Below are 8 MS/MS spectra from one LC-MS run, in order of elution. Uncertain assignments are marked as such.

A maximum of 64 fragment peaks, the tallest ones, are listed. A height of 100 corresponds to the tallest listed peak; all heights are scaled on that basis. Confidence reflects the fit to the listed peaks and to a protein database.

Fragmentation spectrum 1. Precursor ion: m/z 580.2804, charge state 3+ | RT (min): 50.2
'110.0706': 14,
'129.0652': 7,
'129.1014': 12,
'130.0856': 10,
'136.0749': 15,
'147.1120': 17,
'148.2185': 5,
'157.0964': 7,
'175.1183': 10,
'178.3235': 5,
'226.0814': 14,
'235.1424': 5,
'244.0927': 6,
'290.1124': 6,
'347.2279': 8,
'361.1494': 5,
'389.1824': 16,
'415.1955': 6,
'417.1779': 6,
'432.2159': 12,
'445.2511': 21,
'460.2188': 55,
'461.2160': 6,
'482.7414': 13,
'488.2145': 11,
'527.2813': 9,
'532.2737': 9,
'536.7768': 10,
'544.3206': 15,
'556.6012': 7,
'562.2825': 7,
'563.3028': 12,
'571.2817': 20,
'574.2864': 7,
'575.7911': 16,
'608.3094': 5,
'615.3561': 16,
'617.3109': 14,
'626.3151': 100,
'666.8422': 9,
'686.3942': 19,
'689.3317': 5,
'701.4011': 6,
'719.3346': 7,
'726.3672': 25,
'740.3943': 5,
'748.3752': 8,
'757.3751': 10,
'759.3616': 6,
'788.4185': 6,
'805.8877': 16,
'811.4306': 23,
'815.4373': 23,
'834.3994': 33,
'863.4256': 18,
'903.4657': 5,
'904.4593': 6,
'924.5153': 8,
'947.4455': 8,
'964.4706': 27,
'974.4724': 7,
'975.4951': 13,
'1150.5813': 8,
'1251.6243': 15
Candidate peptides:
  AGD[Dehydrated]YVTSVTHYSESIK	35%
  AGDYVT[Dehydrated]SVTHYSESIK	30%
  another sequence or form	35%
Too few site-determining ions to place the modification firmly.
Peak annotations, assuming the first:
110.0706 → H immonium
129.0652 → b2
129.1014 → y1-H2O
130.0856 → y1-NH3
136.0749 → Y immonium
147.1120 → y1
226.0814 → b3
347.2279 → y3
417.1779 → GD[Dehydrated]YV internal
432.2159 → y7++
460.2188 → a5
482.7414 → y8++
488.2145 → b5
532.2737 → y9++
556.6012 → y15+++
563.3028 → y5
575.7911 → y10++
617.3109 → y11-H2O++
626.3151 → y11++
666.8422 → y12-H2O++
726.3672 → y6
748.3752 → y13-H2O++
757.3751 → y13++
805.8877 → y14++
834.3994 → y15++
863.4256 → y7
947.4455 → y8-NH3
964.4706 → y8
1150.5813 → y10
1251.6243 → y11

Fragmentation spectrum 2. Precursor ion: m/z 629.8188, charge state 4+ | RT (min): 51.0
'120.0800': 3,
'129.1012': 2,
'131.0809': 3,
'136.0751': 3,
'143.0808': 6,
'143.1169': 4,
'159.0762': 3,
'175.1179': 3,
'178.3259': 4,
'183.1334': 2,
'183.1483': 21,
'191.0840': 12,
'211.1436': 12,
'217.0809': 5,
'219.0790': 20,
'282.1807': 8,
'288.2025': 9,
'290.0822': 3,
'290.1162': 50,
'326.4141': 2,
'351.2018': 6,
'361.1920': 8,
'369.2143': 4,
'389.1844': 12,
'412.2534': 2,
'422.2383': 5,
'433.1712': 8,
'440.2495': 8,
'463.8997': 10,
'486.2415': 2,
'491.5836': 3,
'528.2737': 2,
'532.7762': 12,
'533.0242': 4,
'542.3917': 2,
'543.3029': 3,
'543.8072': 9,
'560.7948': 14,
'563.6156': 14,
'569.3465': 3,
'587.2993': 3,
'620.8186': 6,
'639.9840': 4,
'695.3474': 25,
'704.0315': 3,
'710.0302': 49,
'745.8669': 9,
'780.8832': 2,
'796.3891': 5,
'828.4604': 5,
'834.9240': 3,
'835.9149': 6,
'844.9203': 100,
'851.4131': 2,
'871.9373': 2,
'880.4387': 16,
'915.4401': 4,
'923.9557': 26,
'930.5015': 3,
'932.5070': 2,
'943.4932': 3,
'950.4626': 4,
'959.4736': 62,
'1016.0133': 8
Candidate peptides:
  SMAVPIASAPTTPGDHEERPPLSR	99%
Calculated monoisotopic mass: 2515.2489 Da
Precursor mass error: -1.1 ppm
Protein match: BY PROTMAP: gi|472586646|gb|EMS24165.1| arrestin/PY protein 1 [Rhodosporidium toruloides NP11] gi|647398058|emb|CDR41665.1| RHTO0S06e03994g1_1 [Rhodosporidium toruloides] (FGENESH: predicted gene_3.343, A0A0K3CFP9)
Order not fixed by the main ion series: S1-M2, P13-D15, H16-S23
Peak annotations:
131.0809 → AS-CO internal
159.0762 → AS internal
175.1179 → y1
183.1483 → PI-CO internal
191.0840 → a2
211.1436 → PI internal
219.0790 → b2
282.1807 → PIA internal
290.1162 → b3
361.1920 → a4
369.2143 → PIAS internal
389.1844 → b4
440.2495 → PIASA internal
463.8997 → y12+++
486.2415 → b5
560.7948 → y9++
563.6156 → y15+++
587.2993 → y16+++
639.9840 → y18+++
695.3474 → y12++
710.0302 → y20+++
745.8669 → y13++
796.3891 → y14++
835.9149 → y15-H2O++
844.9203 → y15++
880.4387 → y16++
915.4401 → y17-NH3++
923.9557 → y17++
950.4626 → y18-H2O++
959.4736 → y18++
1016.0133 → y19++

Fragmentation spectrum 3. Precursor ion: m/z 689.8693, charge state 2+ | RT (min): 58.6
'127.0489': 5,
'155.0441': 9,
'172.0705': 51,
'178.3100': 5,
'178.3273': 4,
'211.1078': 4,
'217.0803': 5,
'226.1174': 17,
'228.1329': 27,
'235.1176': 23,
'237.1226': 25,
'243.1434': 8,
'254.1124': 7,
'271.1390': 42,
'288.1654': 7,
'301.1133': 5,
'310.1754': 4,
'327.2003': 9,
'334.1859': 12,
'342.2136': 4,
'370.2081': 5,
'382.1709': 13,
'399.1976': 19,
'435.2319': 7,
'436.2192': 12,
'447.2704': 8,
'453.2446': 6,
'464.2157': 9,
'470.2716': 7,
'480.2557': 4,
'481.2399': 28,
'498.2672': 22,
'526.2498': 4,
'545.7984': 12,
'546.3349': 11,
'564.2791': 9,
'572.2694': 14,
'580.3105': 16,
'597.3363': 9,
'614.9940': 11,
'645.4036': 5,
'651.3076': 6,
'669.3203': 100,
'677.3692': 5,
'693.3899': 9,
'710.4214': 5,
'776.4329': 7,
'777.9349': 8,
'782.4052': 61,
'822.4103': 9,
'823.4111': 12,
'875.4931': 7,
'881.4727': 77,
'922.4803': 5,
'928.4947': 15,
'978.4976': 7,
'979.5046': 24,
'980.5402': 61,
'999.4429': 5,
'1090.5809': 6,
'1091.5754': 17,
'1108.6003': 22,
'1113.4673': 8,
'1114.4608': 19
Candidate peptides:
  GNVQVVLPHVTES	99%
Calculated monoisotopic mass: 1377.7252 Da
Precursor mass error: -0.9 ppm
Order not fixed by the main ion series: G1-N2, H9-S13
Peak annotations:
155.0441 → b2-NH3
172.0705 → b2
217.0803 → y2-H2O
228.1329 → VQ internal
235.1176 → PH internal
243.1434 → a3
254.1124 → b3-NH3
271.1390 → b3
327.2003 → VQV internal
334.1859 → PHV internal
382.1709 → b4-NH3
399.1976 → b4
435.2319 → PHVT internal
447.2704 → VLPH internal
470.2716 → a5
480.2557 → b5-H2O
481.2399 → b5-NH3
498.2672 → b5
545.7984 → y10-H2O++
564.2791 → PHVTE internal
572.2694 → y5
580.3105 → b6-NH3
597.3363 → b6
651.3076 → y6-H2O
669.3203 → y6
693.3899 → b7-NH3
710.4214 → b7
782.4052 → y7
881.4727 → y8
980.5402 → y9
1090.5809 → y10-H2O
1091.5754 → y10-NH3
1108.6003 → y10

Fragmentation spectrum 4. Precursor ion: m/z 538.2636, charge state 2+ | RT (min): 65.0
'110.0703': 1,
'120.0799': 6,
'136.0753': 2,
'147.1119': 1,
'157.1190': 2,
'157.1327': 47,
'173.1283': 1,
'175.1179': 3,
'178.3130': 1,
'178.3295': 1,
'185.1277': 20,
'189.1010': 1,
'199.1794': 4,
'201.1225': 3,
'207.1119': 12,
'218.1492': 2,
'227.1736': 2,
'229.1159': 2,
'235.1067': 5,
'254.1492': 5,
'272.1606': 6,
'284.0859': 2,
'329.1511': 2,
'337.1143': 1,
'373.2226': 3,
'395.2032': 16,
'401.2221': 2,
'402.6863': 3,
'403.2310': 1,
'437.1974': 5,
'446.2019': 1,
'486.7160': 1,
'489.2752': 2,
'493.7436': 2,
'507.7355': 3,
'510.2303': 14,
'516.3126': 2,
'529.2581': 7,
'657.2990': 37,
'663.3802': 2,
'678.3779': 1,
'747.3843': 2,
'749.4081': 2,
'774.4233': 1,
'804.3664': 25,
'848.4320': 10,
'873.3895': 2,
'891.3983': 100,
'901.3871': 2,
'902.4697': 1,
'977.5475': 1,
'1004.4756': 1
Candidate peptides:
  ALSFFDGYR	99%
Calculated monoisotopic mass: 1074.5134 Da
Precursor mass error: -0.7 ppm
Order not fixed by the main ion series: G7-Y8
Peak annotations:
120.0799 → F immonium
136.0753 → Y immonium
157.1327 → a2
173.1283 → LS-CO internal
175.1179 → y1
185.1277 → b2
201.1225 → LS internal
207.1119 → SF-CO internal
235.1067 → SF internal
254.1492 → b3-H2O
272.1606 → b3
329.1511 → y5++
395.2032 → y3
401.2221 → b4-H2O
402.6863 → y6++
437.1974 → y7-H2O++
446.2019 → y7++
493.7436 → y8-H2O++
510.2303 → y4
529.2581 → precursor-H2O++
657.2990 → y5
804.3664 → y6
873.3895 → y7-H2O
891.3983 → y7
1004.4756 → y8

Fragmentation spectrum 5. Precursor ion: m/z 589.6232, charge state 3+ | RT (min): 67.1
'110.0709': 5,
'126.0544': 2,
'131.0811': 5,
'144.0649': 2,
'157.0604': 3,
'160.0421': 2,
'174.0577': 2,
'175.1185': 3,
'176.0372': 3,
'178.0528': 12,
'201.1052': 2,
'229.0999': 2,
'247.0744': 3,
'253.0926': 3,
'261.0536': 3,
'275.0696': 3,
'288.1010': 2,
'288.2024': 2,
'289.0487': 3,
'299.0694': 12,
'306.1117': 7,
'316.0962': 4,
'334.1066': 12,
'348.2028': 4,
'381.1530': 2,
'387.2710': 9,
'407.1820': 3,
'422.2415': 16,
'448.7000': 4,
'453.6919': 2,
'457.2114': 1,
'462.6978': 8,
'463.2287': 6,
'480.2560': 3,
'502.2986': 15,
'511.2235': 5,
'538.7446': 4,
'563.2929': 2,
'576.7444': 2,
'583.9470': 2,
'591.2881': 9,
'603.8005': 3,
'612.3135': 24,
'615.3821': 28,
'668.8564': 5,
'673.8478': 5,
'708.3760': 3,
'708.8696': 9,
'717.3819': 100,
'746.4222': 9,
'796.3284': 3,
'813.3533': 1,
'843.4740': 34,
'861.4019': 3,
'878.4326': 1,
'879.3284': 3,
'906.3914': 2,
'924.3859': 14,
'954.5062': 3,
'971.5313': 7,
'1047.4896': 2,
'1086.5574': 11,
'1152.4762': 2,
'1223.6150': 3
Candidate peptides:
  SC[Nethylmaleimide]P[Oxidation]LHDQPMLDVIR at M+2	90%
Calculated monoisotopic mass: 1763.8335 Da
Order not fixed by the main ion series: S1-C2
Peak annotations:
110.0709 → H immonium
175.1185 → y1
288.1010 → a2
288.2024 → y2
316.0962 → b2
381.1530 → HDQ internal
387.2710 → y3
422.2415 → y7++
457.2114 → PMLD internal
502.2986 → y4
603.8005 → y10-NH3++
612.3135 → y10++
615.3821 → y5
668.8564 → y11++
746.4222 → y6
843.4740 → y7
954.5062 → y8-NH3
971.5313 → y8
1086.5574 → y9
1223.6150 → y10

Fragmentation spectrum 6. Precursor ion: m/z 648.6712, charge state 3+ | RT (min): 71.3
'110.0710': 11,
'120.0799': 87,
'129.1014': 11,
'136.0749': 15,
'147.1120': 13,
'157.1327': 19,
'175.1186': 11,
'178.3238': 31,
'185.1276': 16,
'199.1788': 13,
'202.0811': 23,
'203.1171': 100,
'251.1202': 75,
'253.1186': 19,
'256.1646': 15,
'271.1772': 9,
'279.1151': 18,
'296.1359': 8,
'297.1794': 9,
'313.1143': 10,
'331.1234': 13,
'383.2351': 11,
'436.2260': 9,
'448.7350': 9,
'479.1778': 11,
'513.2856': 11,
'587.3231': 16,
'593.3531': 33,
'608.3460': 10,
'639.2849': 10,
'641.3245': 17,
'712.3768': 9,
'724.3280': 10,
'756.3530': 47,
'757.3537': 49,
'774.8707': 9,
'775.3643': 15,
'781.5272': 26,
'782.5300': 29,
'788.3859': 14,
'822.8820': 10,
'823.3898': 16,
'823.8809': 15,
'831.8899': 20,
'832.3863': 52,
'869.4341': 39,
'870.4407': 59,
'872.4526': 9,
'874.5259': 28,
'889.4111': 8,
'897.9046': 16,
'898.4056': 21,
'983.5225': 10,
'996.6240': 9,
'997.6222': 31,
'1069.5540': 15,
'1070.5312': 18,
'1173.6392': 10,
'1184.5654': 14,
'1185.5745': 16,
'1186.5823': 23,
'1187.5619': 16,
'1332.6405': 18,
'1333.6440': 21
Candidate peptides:
  ALALC[Nethylmaleimide]SSPSDPALPALHR	85%
  another sequence or form	15%
Calculated monoisotopic mass: 1942.9935 Da
Precursor mass error: -0.9 ppm
Order not fixed by the main ion series: A1-L2, C5-S7, P8-D10, P11-L13, P14-H17
Peak annotations:
110.0710 → H immonium
157.1327 → a2
175.1186 → y1
185.1276 → b2
256.1646 → b3
297.1794 → y5++
587.3231 → y11++
593.3531 → y5
788.3859 → y14++
874.5259 → y8
1173.6392 → y11
1333.6440 → b13-H2O

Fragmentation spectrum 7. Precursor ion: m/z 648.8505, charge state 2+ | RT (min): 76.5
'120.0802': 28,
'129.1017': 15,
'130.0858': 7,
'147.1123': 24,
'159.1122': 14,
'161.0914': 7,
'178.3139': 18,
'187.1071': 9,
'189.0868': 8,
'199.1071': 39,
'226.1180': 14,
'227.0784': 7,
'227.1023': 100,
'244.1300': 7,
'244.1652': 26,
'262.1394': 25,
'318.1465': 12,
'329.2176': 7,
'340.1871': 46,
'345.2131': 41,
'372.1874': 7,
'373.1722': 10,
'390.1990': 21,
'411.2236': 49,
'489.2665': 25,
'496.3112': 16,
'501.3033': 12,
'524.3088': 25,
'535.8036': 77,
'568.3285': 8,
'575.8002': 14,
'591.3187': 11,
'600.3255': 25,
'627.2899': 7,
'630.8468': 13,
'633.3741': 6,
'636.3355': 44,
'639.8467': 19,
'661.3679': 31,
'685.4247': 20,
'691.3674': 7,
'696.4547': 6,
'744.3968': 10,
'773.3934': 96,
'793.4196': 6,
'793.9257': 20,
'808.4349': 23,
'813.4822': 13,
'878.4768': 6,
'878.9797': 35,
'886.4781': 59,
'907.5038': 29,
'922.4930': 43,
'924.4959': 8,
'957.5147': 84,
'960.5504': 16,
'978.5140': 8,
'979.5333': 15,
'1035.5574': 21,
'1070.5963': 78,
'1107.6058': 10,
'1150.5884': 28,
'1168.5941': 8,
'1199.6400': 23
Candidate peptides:
  PEIALHFVQDK	99%
Calculated monoisotopic mass: 1295.6874 Da
Precursor mass error: -0.7 ppm
Order not fixed by the main ion series: none
Peak annotations:
120.0802 → F immonium
129.1017 → y1-H2O
130.0858 → y1-NH3
147.1123 → y1
199.1071 → a2
227.1023 → b2
244.1300 → y2-H2O
262.1394 → y2
340.1871 → b3
372.1874 → y3-H2O
373.1722 → y3-NH3
390.1990 → y3
411.2236 → b4
489.2665 → y4
496.3112 → a5
524.3088 → b5
535.8036 → y9++
575.8002 → b10++
591.3187 → y10-H2O++
600.3255 → y10++
633.3741 → a6
636.3355 → y5
639.8467 → precursor-H2O++
661.3679 → b6
773.3934 → y6
808.4349 → b7
886.4781 → y7
907.5038 → b8
957.5147 → y8
1035.5574 → b9
1070.5963 → y9
1150.5884 → b10
1199.6400 → y10

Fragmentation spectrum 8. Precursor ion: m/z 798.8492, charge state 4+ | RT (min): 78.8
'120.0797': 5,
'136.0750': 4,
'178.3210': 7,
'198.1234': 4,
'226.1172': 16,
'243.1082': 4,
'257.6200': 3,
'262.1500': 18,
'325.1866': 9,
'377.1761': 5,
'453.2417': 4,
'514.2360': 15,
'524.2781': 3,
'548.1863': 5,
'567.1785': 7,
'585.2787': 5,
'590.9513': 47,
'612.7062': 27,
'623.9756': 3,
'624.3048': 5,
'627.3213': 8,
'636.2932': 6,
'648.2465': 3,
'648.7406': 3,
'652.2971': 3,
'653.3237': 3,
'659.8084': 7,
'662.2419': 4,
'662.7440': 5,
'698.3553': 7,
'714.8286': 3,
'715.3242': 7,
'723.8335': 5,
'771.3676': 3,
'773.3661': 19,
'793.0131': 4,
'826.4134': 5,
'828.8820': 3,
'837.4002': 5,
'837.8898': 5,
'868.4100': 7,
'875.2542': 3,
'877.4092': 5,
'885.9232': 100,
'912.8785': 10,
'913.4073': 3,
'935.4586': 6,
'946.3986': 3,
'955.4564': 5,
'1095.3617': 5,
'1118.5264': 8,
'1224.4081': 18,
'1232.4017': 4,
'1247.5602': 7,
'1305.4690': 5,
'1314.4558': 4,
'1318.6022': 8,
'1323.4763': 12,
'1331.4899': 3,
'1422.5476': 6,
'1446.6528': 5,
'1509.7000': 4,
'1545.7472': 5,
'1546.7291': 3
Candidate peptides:
  FPVYEYNEEVVPQVQAEYEQAIHDSR with an iron(III) ion in place of three protons (+52.911 Da) (unlocalised)	90%
Peak annotations:
120.0797 → F immonium
136.0750 → Y immonium
198.1234 → PQ-CO internal
226.1172 → PQ internal
257.6200 → y4++
262.1500 → y2
325.1866 → VPQ internal
377.1761 → y3
453.2417 → PQVQ internal
514.2360 → y4
590.9513 → y15+++
623.9756 → y16+++
624.3048 → y16+++ isotope
627.3213 → y5
636.2932 → b5
652.2971 → PVYEY internal
653.3237 → PQVQAE internal
659.8084 → y11++
698.3553 → y6
714.8286 → y12-H2O++
715.3242 → y12-NH3++
723.8335 → y12++
773.3661 → y13++
826.4134 → y7
828.8820 → y14-NH3++
837.4002 → y14++
877.4092 → y15-NH3++
885.9232 → y15++
913.4073 → b7
935.4586 → y16++
955.4564 → y8
1095.3617 → b8
1118.5264 → y9
1224.4081 → b9
1247.5602 → y10
1305.4690 → b10-H2O
1318.6022 → y11
1323.4763 → b10
1422.5476 → b11
1446.6528 → y12
1545.7472 → y13

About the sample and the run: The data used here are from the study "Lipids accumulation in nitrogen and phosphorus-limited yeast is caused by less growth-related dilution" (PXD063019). Species in the dataset: Yarrowia lipolytica and Rhodotorula toruloides. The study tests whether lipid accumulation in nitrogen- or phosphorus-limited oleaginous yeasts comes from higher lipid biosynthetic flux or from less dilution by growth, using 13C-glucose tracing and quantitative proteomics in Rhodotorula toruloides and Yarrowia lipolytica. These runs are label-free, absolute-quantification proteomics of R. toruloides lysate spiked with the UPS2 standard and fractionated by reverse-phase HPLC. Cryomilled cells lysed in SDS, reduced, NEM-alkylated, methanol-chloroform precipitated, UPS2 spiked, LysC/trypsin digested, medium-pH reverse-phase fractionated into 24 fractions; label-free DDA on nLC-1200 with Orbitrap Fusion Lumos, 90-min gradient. Conditions of this sample: strain: IFO0880; material: cells; method: label-free data-dependent acquisition, Orbitrap Fusion Lumos. Proteins were proteolysed with trypsin. The technique used to fragment the peptides was HCD.